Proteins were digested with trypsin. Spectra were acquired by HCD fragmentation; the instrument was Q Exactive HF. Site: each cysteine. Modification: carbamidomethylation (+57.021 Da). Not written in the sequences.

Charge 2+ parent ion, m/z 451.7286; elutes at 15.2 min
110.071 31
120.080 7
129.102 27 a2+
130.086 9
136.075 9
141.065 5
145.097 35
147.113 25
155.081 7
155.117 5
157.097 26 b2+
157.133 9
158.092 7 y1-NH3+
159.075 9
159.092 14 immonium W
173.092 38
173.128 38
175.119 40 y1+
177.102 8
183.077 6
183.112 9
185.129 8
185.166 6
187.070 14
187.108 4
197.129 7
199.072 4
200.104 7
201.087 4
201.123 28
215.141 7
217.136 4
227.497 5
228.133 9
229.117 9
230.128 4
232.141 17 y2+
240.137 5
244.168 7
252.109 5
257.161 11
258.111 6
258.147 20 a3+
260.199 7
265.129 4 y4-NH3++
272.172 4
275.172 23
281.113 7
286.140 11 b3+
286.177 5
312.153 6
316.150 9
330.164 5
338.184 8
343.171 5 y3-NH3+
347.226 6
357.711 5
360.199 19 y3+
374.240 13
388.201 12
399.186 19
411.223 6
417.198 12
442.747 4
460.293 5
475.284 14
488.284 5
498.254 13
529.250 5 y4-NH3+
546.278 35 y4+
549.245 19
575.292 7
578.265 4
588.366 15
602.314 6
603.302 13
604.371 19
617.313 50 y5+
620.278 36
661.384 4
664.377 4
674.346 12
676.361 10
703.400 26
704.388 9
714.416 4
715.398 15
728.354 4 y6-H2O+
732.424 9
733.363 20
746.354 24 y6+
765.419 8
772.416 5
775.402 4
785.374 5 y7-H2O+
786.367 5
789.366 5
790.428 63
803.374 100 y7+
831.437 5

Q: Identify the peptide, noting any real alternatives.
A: VGEAWQGR
Confidence in the match: probable
Further peaks fit a co-eluting peptide: ISDLTVQK (2+, m/z 452.26): 147.11 = y1+; 201.12 = b2+; 275.17 = y2+; 316.15 = b3+; 374.24 = y3+; 475.28 = y4+; 703.40 = y6+; 790.43 = y7+